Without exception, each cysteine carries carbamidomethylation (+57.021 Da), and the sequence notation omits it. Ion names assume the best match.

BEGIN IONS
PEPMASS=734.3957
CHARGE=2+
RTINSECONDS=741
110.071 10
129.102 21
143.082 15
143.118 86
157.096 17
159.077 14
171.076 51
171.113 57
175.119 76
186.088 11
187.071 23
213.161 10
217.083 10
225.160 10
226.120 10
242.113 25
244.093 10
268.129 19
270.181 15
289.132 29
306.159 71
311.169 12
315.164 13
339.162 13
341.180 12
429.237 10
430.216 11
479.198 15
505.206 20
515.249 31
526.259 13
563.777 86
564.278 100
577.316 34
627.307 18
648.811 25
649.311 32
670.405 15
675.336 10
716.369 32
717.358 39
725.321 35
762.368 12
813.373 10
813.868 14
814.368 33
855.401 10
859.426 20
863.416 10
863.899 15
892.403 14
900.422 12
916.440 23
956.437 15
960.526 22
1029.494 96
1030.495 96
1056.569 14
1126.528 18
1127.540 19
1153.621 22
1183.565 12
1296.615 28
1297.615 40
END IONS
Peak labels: 129.102 y1-H2O, 226.120 b2-H2O, 315.164 b3, 577.316 y10++, 1056.569 y9, 1153.621 y10
Best hit: KDAPPMEKPEVVK 50%
Observed mass: 1466.777 Da

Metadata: The sample is from Bos taurus. Experimental condition: strain: Holstein; material: rumen epithelium. Protease used: trypsin. Instrument: Q Exactive HF (fragmentation by HCD).